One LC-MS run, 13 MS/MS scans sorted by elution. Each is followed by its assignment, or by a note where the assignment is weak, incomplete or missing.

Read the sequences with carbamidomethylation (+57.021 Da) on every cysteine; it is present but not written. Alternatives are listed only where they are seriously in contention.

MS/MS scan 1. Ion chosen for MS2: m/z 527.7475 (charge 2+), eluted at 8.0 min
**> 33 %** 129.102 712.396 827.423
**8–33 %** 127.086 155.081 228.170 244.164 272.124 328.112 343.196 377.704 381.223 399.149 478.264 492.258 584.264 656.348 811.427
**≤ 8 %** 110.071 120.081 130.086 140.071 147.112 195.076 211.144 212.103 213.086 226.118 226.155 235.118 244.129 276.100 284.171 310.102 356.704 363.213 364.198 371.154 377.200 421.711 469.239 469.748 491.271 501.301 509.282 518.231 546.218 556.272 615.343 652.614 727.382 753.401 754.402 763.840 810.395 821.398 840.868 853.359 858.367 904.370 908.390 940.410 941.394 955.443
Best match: (-18.01)-ETDAFQPHK (favoured)
What each peak is: y(1)-H2O 129.102; y(3) 381.223; b(4) 399.149; y(5) 656.348; b(3) 328.112; y(4)-NH3 492.258; y(1) 147.112; y(2) 284.171; a(4) 371.154; Imm-F 120.081; Imm-H 110.071; b(2)-H2O 195.076; b(5) 546.218; y(6)(2+) 364.198; y(4) 509.282; y(4)-H2O 491.271; b(3)-H2O 310.102; y(1)-NH3 130.086; y(3)-H2O 363.213; y(6) 727.382; b(8) 908.390; y(7)(2+) 421.711; b(2) 213.086

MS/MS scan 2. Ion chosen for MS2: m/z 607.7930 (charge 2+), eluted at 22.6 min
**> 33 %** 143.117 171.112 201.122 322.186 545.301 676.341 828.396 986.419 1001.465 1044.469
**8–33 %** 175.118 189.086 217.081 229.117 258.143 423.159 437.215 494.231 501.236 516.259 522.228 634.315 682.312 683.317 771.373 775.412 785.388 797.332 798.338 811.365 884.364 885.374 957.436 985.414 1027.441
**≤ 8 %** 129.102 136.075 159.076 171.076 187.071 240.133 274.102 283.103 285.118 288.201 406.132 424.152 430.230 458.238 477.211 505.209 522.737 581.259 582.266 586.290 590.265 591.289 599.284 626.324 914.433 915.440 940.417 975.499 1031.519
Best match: AVSEGYK(+43.01)DFR (probable)
Chemical formula: C53H79N15O18
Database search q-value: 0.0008
Stretches of unproven order: A1-V2, Y6-K7
What each peak is: a(2) 143.117; y(2) 322.186; y(8) 1044.469; b(2) 171.112; y(6) 828.396; y(8)-NH3 1027.441; internal SE-CO 189.086; y(6)-NH3 811.365; internal SE 217.081; y(1) 175.118; y(3) 437.215; y(7) 957.436; b(3) 258.143; y(5) 771.373; y(4)-NH3 591.289; internal EG-CO 159.076; y(7)-NH3 940.417; b(3)-H2O 240.133; internal SEG 274.102; y(8)(2+) 522.737; Imm-Y 136.075; internal EG 187.071

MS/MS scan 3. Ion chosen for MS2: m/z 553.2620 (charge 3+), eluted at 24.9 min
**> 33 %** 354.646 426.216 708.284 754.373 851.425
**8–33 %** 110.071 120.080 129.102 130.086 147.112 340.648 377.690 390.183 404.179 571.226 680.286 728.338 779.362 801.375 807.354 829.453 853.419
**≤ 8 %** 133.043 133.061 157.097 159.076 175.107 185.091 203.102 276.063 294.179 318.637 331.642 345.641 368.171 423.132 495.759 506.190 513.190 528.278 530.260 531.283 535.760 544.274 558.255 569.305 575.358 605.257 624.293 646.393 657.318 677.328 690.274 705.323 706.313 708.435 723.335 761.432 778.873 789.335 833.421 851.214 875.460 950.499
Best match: TTCHAHVPPESFFK (secure)
Chemical formula: C75H108N20O21S
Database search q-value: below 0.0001
Stretches of unproven order: C3-A5, S11-F12
What each peak is: y(7) 851.425; y(7)(2+) 426.216; y(6) 754.373; b(6) 708.284; b(6)(2+) 354.646; b(7) 807.354; Imm-F 120.080; b(5) 571.226; y(1)-NH3 130.086; a(7) 779.362; y(1) 147.112; a(6) 680.286; y(1)-H2O 129.102; y(6)(2+) 377.690; b(7)(2+) 404.179; y(12)(2+) 728.338; Imm-H 110.071; internal PPESFF 705.323; b(2) 203.102; y(9)(2+) 544.274; b(6)-H2O 690.274; internal PPESF 558.255; y(2) 294.179; a(2) 175.107; y(4) 528.278; internal CHAH 506.190; y(7)-H2O 833.421; y(8) 950.499; y(9)-NH3(2+) 535.760; b(2)-H2O 185.091; b(6)-H2O(2+) 345.641; b(7)-H2O 789.335; Imm-C(cam) 133.043; y(5) 657.318

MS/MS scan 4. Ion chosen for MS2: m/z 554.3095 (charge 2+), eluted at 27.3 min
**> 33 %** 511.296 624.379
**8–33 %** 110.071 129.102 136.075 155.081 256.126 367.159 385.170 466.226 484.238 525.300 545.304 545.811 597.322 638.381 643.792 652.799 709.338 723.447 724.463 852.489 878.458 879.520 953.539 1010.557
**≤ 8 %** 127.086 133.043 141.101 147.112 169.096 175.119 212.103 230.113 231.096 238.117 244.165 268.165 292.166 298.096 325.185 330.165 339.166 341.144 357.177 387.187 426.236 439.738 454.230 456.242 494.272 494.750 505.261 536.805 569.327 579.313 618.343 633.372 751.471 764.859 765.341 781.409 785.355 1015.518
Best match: PGTEVIPAAPR (secure)
Chemical formula: C49H82N14O15
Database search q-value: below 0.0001
Stretches of unproven order: P7-P10
What each peak is: y(5) 511.296; y(6) 624.379; y(10) 1010.557; y(7) 723.447; b(5) 484.238; b(4) 385.170; y(8) 852.489; b(2) 155.081; precursor-H2O(2+) 545.304; y(9) 953.539; b(6) 597.322; b(3) 256.126; b(4)-H2O 367.159; b(5)-H2O 466.226; internal PA 169.096; a(5) 456.242; b(6)-H2O 579.313; a(6) 569.327; internal TEV 330.165; internal PA-CO 141.101; b(3)-H2O 238.117; a(2) 127.086; internal TE 231.096; internal GTEV 387.187; y(5)-NH3 494.272; y(1) 175.119; a(4) 357.177

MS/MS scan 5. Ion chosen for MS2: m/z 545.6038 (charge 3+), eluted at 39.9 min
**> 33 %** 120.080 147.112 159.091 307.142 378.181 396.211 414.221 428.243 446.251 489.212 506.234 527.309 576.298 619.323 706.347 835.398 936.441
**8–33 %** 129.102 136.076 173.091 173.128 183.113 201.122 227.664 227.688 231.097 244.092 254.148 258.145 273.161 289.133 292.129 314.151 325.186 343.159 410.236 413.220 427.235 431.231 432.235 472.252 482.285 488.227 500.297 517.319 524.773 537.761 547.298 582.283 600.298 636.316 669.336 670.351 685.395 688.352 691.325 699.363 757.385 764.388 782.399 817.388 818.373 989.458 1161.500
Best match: VN(+0.98)QIGSVTESIQACK (uncertain); alternatively VN(+0.98)QIGSVTESLQACK (uncertain)
What each peak is (top candidate): y(6) 706.347; y(4) 506.234; y(4)-NH3 489.212; y(5) 619.323; y(7) 835.398; y(3) 378.181; y(8) 936.441; y(2) 307.142; y(1) 147.112; b(6)-H2O 582.283; b(8)-H2O 782.399; y(1)-H2O 129.102; b(7) 699.363; y(6)-H2O 688.352; y(7)-H2O 817.388; y(4)-H2O 488.227; b(3) 343.159; b(6) 600.298; y(7)-NH3 818.373; internal IGS 258.145; y(2)-H2O 289.133

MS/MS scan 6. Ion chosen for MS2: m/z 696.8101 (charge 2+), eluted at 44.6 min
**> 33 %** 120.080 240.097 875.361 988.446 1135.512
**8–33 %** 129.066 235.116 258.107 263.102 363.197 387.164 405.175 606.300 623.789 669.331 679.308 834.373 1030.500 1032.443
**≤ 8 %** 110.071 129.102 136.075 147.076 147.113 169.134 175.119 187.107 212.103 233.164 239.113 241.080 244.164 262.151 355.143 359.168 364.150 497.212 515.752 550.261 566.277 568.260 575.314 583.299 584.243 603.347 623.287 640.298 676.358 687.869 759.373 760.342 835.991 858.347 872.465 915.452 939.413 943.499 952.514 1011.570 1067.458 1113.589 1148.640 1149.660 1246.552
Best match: EQFLDGD(-18.01)GWTSR (favoured); alternatively EQFLD(-18.01)GDGWTSR (outside chance)
What each peak is (top candidate): y(8) 875.361; y(10) 1135.512; y(9) 988.446; Imm-F 120.080; b(2)-H2O 240.097; b(3)-H2O 387.164; b(2) 258.107; y(5) 606.300; b(3) 405.175; y(3) 363.197; y(7) 760.342; y(1) 175.119; y(10)(2+) 568.260; y(11)-H2O(2+) 623.287; y(2) 262.151; y(11)-NH3 1246.552; b(2)-NH3 241.080; y(8)-NH3 858.347

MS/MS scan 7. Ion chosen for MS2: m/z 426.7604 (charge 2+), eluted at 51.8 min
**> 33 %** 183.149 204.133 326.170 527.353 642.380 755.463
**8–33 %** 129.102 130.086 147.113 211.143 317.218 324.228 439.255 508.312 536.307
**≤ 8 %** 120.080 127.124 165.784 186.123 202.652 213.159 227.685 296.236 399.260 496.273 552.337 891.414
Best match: PLDPLIGK (secure)
Chemical formula: C40H69N9O11
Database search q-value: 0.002
Stretches of unproven order: P4-L5
What each peak is: y(5) 527.353; a(2) 183.149; b(3) 326.170; y(6) 642.380; y(7) 755.463; y(2) 204.133; b(2) 211.143; y(3) 317.218; y(1)-H2O 129.102; internal LDPL 439.255; y(1) 147.113; b(5) 536.307; internal PLI 324.228; a(5) 508.312; y(1)-NH3 130.086; y(2)-H2O 186.123

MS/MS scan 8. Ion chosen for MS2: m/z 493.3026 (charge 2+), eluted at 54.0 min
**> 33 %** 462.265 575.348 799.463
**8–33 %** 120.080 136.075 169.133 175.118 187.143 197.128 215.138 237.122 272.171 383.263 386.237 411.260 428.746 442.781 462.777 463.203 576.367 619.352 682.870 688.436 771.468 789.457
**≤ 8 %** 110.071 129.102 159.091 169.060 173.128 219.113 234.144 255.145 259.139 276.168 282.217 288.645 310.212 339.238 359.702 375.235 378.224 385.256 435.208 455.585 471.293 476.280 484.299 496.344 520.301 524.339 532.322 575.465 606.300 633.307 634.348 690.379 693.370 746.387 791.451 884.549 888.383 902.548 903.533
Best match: TLT(-18.01)LLSVTR (probable)
Chemical formula: C44H80N12O13
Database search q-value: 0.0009
Stretches of unproven order: none
What each peak is: y(5) 575.348; y(4) 462.265; a(4) 383.263; y(6) 688.436; y(8)(2+) 442.781; y(7) 771.468; a(2) 187.143; b(2)-H2O 197.128; y(7)(2+) 386.237; y(1) 175.118; b(4) 411.260; b(2) 215.138; y(3) 375.235; y(8) 884.549; a(5) 496.344; internal LT(-18.01)L 310.212; b(5) 524.339; y(2) 276.168; y(2)-NH3 259.139; precursor-H2O(2+) 484.299

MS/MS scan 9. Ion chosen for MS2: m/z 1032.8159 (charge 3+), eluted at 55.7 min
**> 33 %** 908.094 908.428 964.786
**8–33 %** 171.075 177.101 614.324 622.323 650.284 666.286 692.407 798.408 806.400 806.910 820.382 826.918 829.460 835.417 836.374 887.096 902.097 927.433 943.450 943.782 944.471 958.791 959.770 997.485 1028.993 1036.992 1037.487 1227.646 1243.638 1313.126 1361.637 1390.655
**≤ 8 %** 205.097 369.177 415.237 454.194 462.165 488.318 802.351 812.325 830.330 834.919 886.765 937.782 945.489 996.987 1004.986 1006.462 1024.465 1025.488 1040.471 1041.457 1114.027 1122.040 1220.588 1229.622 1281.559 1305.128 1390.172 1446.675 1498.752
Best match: GFP(+15.99)GPP(+15.99)GPDGLP(+15.99)GSM(+15.99)GPP(+15.99)GTP(+15.99)SVDHGFLVTR (outside chance); alternatively GFP(+15.99)GPP(+15.99)GP(+15.99)DGLP(+15.99)GSM(+15.99)GPP(+15.99)GTPSVDHGFLVTR (outside chance)
What each peak is (top candidate): y(29)(3+) 964.786; y(17)(2+) 908.428; y(20)(2+) isotope 1037.487; y(20)(2+) 1036.992; y(11) 1243.638; y(11)(2+) 622.323; y(7) 829.460; a(2) 177.101; y(6) 692.407; y(15)(2+) 806.400; y(27)(2+) 1361.637; y(16)(2+) isotope 835.417; y(16)(2+) 834.919; y(7)(2+) 415.237; y(20)-CH4SO(2+) 1004.986; y(29)(2+) 1446.675; b(14) 1281.559; b(11) 1024.465; y(22)(2+) 1122.040; b(11)-H2O 1006.462; internal P(+15.99)GSM(+15.99)G 462.165; y(4) 488.318; b(2) 205.097; internal PP(+15.99)GT 369.177

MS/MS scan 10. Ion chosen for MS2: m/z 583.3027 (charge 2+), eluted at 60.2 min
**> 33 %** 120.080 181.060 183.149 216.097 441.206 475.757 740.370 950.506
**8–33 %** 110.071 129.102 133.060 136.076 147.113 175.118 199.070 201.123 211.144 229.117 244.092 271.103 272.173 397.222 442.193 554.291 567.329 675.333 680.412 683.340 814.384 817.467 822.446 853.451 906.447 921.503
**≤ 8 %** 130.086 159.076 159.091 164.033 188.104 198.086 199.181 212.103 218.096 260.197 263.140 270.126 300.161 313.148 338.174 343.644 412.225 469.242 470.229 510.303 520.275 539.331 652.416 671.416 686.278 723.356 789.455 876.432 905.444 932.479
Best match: SQPIWIGLHD (secure)
Chemical formula: C54H80N14O15
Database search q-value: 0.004
Stretches of unproven order: S1-Q2, G7-L8, H9-D10
What each peak is: y(8) 950.506; y(6) 740.370; b(2) 216.097; internal PI-CO 183.149; y(8)(2+) 475.757; y(4) 441.206; y(5) 554.291; internal PI 211.144; y(2) 271.103; y(7) 853.451; internal PIWIGL 680.412; Imm-H 110.071; internal PIW 397.222; internal PIWIG 567.329; b(2)-NH3 199.070; Imm-W 159.091; b(2)-H2O 198.086; internal PIWI 510.303; b(3) 313.148; a(2) 188.104

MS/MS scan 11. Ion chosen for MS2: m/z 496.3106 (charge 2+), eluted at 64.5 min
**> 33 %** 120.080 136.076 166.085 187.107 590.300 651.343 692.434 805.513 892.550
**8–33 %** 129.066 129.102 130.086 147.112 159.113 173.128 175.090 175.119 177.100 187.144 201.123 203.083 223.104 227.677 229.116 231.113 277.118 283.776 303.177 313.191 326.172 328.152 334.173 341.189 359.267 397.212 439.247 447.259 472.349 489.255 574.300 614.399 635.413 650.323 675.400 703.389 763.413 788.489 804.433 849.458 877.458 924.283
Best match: VSIGYLLVK (secure)
Chemical formula: C48H82N10O12
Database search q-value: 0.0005
Stretches of unproven order: L7-V8
What each peak is: y(6) 692.434; y(8) 892.550; y(7) 805.513; b(2) 187.107; Imm-Y 136.076; a(2) 159.113; y(6)-NH3 675.400; internal IGYL 447.259; y(7)-NH3 788.489; y(1)-H2O 129.102; y(1) 147.112; y(5) 635.413; y(3) 359.267; y(4) 472.349; y(1)-NH3 130.086

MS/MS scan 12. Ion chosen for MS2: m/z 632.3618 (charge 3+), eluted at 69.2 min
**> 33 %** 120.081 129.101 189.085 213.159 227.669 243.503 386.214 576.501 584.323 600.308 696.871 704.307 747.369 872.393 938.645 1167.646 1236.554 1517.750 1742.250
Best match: TSAQVIKPPLIFVDPNR (probable)
Chemical formula: C87H143N23O24
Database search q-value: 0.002
Stretches of unproven order: T1-S2, A3-K7, P8-I11, V13-D14, P15-R17
What each peak is: y(3) 386.214; Imm-F 120.081; y(6) 747.369; y(10)(2+) 584.323; y(10) 1167.646; y(5) 600.308; internal VI 213.159; b(2) 189.085

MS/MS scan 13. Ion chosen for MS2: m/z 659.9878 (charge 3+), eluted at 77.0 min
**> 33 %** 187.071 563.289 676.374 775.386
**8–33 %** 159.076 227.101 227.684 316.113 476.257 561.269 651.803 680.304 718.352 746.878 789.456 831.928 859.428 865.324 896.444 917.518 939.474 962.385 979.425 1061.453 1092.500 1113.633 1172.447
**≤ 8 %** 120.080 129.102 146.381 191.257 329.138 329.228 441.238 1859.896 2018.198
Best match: GEELGGGQDPVQLLSGFPR + a sodium ion in place of a proton (+21.982 Da) (site open) (probable)
What each peak is: y(15)(2+) 775.386; y(5) 563.289; y(6) 676.374; b(2) 187.071; y(16)(2+) 831.928; b(3) 316.113; y(14)(2+) 746.878; y(7) 789.456; y(4) 476.257; y(10) 1113.633; y(8) 917.518; b(9) 865.324; y(17)(2+) 896.444; b(11) 1061.453; b(10) 962.385; a(2) 159.076; Imm-F 120.080

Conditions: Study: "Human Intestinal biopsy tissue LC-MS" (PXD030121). The material is from Homo sapiens. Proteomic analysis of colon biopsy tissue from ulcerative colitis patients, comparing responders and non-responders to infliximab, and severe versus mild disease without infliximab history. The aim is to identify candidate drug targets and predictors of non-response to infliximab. Sample conditions: material: colon biopsy tissue; clinical group: severe ulcerative colitis; treatment: none (no infliximab history). Digested with trypsin. Instrument: Orbitrap Exploris 480 (fragmentation by HCD).